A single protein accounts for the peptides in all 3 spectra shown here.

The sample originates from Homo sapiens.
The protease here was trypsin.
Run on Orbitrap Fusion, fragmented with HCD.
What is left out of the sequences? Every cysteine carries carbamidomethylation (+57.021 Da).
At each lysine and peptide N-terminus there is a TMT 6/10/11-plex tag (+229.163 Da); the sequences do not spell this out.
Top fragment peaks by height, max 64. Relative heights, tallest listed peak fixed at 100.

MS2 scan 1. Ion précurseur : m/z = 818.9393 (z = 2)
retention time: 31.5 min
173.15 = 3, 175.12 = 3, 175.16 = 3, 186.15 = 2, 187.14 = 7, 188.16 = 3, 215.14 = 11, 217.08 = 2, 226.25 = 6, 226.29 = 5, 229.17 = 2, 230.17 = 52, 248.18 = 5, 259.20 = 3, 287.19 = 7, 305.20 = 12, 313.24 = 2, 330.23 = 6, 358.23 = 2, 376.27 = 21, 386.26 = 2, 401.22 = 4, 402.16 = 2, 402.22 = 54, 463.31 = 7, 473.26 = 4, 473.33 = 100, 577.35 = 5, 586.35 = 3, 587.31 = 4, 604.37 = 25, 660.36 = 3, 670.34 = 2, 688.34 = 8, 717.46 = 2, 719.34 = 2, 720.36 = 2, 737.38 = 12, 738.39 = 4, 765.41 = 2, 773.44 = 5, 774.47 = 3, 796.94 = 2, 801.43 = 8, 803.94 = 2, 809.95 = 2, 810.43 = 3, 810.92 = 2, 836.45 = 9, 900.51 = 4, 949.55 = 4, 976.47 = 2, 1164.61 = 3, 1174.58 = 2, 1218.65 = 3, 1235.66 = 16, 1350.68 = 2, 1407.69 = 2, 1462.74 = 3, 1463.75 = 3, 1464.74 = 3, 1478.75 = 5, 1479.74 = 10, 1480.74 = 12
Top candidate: GDANTIVCNSK, probability 0.99
Annotation: 230.17: tag ion, 259.20: a1, 287.19: b1, 376.27: y1, 402.22: b2, 463.31: y2, 473.26: b3, 577.35: y3, 587.31: b4, 670.34: b5-H2O, 688.34: b5, 720.36: y4-NH3, 737.38: y4, 773.44: a6, 801.43: b6, 809.95: p-H2O(2+), 810.43: p-NH3(2+), 836.45: y5, 900.51: b7, 949.55: y6, 1164.61: y8, 1174.58: b9, 1218.65: y9-NH3, 1235.66: y9, 1350.68: y10

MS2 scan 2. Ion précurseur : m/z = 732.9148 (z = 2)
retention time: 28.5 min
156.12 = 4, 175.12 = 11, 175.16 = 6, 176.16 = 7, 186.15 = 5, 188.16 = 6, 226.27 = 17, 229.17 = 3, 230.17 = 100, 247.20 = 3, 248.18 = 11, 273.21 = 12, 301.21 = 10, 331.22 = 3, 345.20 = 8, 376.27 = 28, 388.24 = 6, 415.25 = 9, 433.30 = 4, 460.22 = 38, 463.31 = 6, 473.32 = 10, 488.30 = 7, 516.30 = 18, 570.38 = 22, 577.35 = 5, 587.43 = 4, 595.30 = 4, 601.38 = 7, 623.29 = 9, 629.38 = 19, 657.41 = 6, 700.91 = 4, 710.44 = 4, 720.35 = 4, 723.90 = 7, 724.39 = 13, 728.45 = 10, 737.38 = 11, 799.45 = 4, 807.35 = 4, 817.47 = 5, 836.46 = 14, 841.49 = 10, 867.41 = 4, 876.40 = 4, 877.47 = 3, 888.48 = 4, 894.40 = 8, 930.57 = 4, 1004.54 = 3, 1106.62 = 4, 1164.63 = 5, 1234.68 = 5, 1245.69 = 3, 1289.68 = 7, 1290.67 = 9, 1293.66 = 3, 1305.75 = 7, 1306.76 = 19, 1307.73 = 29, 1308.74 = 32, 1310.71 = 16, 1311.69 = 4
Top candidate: ANTIVCNSK, probability 0.99
Annotation: 230.17: tag ion, 273.21: a1, 301.21: b1, 376.27: y1, 415.25: b2, 463.31: y2, 488.30: a3, 516.30: b3, 577.35: y3, 601.38: a4, 629.38: b4, 710.44: b5-H2O, 720.35: y4-NH3, 723.90: p-H2O(2+), 724.39: p-NH3(2+), 728.45: b5, 737.38: y4, 836.46: y5, 888.48: b6, 1164.63: y8

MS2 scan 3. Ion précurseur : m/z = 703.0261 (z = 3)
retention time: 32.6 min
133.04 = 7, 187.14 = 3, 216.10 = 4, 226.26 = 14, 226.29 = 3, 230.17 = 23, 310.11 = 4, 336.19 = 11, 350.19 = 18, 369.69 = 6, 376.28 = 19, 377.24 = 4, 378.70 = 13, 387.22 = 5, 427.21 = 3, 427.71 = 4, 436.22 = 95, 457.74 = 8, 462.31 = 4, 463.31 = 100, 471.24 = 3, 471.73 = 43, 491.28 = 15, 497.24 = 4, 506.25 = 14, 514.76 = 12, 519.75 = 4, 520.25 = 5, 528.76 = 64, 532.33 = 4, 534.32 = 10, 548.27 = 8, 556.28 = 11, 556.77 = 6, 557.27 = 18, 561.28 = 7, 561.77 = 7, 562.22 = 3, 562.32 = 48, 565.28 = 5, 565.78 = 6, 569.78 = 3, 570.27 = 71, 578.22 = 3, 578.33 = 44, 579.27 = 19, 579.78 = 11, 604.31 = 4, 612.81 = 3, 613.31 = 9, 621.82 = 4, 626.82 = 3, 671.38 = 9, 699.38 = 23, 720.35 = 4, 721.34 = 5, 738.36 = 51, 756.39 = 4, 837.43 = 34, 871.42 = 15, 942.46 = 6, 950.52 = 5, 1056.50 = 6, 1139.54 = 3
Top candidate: FNAHGDANTIVCN[Deamidated]SK, probability 0.99
Annotation: 133.04: imm C(cam), 216.10: internal NT, 230.17: tag ion, 310.11: internal HGD, 350.19: b4(2+), 369.69: y4(2+), 376.28: y1, 377.24: b1, 378.70: b5(2+), 427.21: b6-H2O(2+), 427.71: b6-NH3(2+), 436.22: b6(2+), 463.31: y2, 471.73: b7(2+), 491.28: b2, 519.75: b8-H2O(2+), 520.25: b8-NH3(2+), 528.76: b8(2+), 534.32: a3, 562.32: b3, 570.27: b9-H2O(2+), 578.33: y3, 626.82: b10-H2O(2+), 671.38: a4, 699.38: b4, 720.35: y4-H2O, 721.34: y4-NH3, 738.36: y4, 756.39: b5, 837.43: y5, 871.42: b6, 942.46: b7, 950.52: y6, 1056.50: b8, 1139.54: b9-H2O

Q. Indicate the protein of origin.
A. Galectin-1 (LGALS1, P09382).

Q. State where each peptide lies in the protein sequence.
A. FNAHGDANTIVCNSK (50-64), GDANTIVCNSK (54-64), ANTIVCNSK (56-64).

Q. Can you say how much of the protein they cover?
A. Sequence coverage: 15/135 residues, 11%.